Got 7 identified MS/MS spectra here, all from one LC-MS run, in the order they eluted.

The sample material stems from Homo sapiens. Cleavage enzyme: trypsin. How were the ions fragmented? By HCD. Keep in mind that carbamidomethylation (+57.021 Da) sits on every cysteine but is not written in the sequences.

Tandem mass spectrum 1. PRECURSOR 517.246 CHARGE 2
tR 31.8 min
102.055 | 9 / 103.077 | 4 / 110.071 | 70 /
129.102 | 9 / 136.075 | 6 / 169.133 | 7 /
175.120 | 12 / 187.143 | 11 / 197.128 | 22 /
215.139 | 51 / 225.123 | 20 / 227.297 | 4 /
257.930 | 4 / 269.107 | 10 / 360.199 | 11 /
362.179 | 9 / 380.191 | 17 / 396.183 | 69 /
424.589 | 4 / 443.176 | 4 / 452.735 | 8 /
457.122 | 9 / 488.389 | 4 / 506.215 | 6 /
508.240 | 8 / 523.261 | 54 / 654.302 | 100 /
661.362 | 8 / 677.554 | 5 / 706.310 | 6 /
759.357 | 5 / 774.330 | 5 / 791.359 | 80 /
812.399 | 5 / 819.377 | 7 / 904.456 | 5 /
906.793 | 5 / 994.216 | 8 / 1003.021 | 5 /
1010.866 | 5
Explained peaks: [(102.055, "a1"), (110.071, "immonium H"), (136.075, "immonium Y"), (175.120, "y1"), (215.139, "a2"), (225.123, "b2-H2O"), (269.107, "internal-HM"), (360.199, "y3"), (362.179, "b3-H2O"), (380.191, "b3"), (396.183, "y6++"), (508.240, "p-H2O++"), (523.261, "y4"), (654.302, "y5"), (774.330, "y6-NH3"), (791.359, "y6"), (904.456, "y7")]
Best candidate: (+42.01)-SLHMYANR
Probability correct: 99%
PTMs: acetylation on the N-terminus
Calculated monoisotopic mass: 1032.4811 Da
Share of listed intensity explained: 78%
Bond coverage: 6 of 7

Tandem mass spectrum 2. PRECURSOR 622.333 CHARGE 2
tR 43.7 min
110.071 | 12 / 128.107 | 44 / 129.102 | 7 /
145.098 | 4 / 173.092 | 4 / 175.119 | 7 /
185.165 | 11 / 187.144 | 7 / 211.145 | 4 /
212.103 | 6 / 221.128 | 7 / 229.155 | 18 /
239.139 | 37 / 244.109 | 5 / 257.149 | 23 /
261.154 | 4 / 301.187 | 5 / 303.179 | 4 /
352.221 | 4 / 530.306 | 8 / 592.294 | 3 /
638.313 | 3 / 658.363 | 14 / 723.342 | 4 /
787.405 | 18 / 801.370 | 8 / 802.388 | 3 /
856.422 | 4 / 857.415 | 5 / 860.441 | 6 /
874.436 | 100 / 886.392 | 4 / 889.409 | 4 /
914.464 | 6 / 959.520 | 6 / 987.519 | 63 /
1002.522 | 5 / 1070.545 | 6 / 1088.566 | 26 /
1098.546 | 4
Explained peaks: [(128.107, "a1"), (175.119, "y1"), (229.155, "a2"), (239.139, "b2-H2O"), (257.149, "b2"), (303.179, "y2"), (352.221, "b3-H2O"), (530.306, "y4"), (658.363, "y5"), (787.405, "y6"), (856.422, "y7-H2O"), (857.415, "y7-NH3"), (874.436, "y7"), (987.519, "y8"), (1088.566, "y9")]
Best candidate: (+42.01)-LTISEQNIQR
Probability correct: 99%
PTMs: acetylation on the N-terminus
Calculated monoisotopic mass: 1242.6568 Da
Share of listed intensity explained: 73%
Bond coverage: 8 of 9

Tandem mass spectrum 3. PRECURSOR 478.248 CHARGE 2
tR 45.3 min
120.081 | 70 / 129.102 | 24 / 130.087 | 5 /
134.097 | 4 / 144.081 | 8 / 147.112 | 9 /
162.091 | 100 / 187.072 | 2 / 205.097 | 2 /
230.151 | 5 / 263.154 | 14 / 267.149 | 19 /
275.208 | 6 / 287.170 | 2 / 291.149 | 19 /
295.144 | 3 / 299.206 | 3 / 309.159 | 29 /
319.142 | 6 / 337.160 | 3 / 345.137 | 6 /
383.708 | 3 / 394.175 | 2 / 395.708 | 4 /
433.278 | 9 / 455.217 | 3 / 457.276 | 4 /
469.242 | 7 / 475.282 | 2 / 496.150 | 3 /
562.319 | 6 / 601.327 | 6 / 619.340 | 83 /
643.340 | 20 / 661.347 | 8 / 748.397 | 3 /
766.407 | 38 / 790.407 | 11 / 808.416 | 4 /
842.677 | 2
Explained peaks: [(120.081, "immonium F"), (129.102, "y1-H2O"), (130.087, "y1-NH3"), (147.112, "y1"), (162.091, "a1"), (187.072, "internal-GE"), (205.097, "internal-FG"), (230.151, "internal-TK"), (275.208, "y2"), (287.170, "internal-GTK"), (309.159, "a2"), (319.142, "b2-H2O"), (345.137, "internal-GEGT"), (383.708, "y7++"), (394.175, "b3"), (433.278, "y4"), (469.242, "p-H2O++"), (562.319, "y5"), (601.327, "y6-H2O"), (619.340, "y6"), (748.397, "y7-H2O"), (766.407, "y7")]
Best candidate: (+42.01)-FFGEGTKK
Probability correct: 99%
PTMs: acetylation on the N-terminus
Calculated monoisotopic mass: 954.4811 Da
Share of listed intensity explained: 76%
Bond coverage: 6 of 7

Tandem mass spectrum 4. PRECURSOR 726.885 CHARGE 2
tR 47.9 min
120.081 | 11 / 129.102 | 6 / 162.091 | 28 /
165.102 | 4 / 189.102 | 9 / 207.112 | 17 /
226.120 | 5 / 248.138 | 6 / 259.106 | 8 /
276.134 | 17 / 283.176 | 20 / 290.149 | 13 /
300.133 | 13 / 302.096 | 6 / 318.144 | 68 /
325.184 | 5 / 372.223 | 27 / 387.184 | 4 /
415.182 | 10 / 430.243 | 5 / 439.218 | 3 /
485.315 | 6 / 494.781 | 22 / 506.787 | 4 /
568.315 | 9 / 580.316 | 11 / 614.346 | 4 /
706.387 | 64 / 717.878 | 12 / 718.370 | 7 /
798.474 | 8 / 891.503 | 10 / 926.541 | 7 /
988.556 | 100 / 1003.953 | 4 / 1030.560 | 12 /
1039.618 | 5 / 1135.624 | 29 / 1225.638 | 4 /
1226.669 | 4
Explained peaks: [(120.081, "immonium F"), (162.091, "a1"), (248.138, "internal-QF-CO"), (276.134, "internal-QF"), (283.176, "internal-PGK"), (290.149, "a2"), (300.133, "b2-H2O"), (318.144, "b2"), (430.243, "internal-FPGK"), (494.781, "y9++"), (568.315, "y10++"), (706.387, "y6"), (717.878, "p-H2O++"), (718.370, "p-NH3++"), (891.503, "y8"), (988.556, "y9"), (1135.624, "y10")]
Best candidate: (+42.01)-FQFPGKPGIYTR
Probability correct: 90%
PTMs: acetylation on the N-terminus
Calculated monoisotopic mass: 1451.7561 Da
Share of listed intensity explained: 71%
Bond coverage: 4 of 11

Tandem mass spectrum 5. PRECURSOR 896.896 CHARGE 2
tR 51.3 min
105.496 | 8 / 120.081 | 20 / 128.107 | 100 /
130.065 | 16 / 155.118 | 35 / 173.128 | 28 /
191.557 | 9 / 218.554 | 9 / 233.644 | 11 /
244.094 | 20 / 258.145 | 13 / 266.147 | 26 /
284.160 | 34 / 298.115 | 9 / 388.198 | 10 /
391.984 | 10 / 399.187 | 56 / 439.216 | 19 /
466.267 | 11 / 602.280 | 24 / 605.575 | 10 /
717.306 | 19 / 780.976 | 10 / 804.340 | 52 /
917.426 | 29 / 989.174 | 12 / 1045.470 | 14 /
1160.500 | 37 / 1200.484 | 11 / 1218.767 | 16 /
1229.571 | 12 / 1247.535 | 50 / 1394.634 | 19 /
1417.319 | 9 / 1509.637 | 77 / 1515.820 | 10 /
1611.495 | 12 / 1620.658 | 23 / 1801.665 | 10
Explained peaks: [(120.081, "immonium F"), (128.107, "a1"), (244.094, "internal-QD"), (258.145, "y2-H2O"), (266.147, "b2-H2O"), (284.160, "b2"), (399.187, "b3"), (439.216, "y3"), (602.280, "y4"), (717.306, "y5"), (804.340, "y6"), (917.426, "y7"), (1045.470, "y8"), (1160.500, "y9"), (1247.535, "y10"), (1509.637, "y12"), (1620.658, "y13-NH3")]
Best candidate: (+42.01)-LQDFSDQLSDYYEK
Probability correct: 99%
PTMs: acetylation on the N-terminus
Calculated monoisotopic mass: 1791.7839 Da
Share of listed intensity explained: 68%
Bond coverage: 10 of 13

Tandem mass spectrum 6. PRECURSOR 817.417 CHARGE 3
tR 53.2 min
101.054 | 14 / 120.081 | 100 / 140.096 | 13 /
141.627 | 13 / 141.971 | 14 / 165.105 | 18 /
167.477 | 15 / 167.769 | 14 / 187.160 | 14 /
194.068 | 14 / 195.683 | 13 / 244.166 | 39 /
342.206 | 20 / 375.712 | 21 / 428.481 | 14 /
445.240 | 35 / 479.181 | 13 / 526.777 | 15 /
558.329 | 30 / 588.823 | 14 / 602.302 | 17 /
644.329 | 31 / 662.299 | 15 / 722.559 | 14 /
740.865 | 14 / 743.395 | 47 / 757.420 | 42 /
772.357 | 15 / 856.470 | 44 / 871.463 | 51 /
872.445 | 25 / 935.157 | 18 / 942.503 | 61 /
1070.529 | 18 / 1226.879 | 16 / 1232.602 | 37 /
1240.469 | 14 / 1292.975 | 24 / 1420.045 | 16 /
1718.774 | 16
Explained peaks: [(120.081, "immonium F"), (244.166, "y2"), (445.240, "y4"), (526.777, "y10-H2O++"), (558.329, "y5"), (644.329, "b6"), (743.395, "b7"), (757.420, "y7"), (856.470, "b8"), (871.463, "y8"), (942.503, "y9"), (1232.602, "b11")]
Best candidate: GESKLEVLNFDFQANAQLSNPK picked at isotope +1
Probability correct: 90%
PTMs: none
Calculated monoisotopic mass: 2448.2285 Da
Share of listed intensity explained: 54%
Bond coverage: 10 of 21

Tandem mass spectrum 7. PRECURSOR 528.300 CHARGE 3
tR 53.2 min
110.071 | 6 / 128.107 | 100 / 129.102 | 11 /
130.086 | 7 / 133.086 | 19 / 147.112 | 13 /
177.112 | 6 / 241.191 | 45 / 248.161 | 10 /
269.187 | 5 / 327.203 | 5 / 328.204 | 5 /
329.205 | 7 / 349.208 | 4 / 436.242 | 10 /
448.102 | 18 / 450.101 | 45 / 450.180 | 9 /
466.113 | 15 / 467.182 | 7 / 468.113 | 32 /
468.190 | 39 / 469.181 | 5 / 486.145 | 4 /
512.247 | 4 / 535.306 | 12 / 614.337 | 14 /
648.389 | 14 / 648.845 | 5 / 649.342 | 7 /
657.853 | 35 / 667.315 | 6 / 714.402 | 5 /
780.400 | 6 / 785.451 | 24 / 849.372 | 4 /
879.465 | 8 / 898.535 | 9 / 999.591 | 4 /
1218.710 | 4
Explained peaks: [(110.071, "immonium H"), (128.107, "a1"), (129.102, "y1-H2O"), (130.086, "y1-NH3"), (147.112, "y1"), (241.191, "a2"), (248.161, "y2"), (269.187, "b2"), (349.208, "y3"), (436.242, "y4"), (535.306, "y5"), (614.337, "y12++"), (648.389, "y6"), (648.845, "y13-H2O++"), (649.342, "y13-NH3++"), (657.853, "y13++"), (714.402, "y14++"), (785.451, "y7"), (898.535, "y8"), (999.591, "y9")]
Best candidate: (+42.01)-LLSGGNTLHLVSTTK
Probability correct: 99%
PTMs: acetylation on the N-terminus
Calculated monoisotopic mass: 1581.8726 Da
Share of listed intensity explained: 58%
Bond coverage: 12 of 14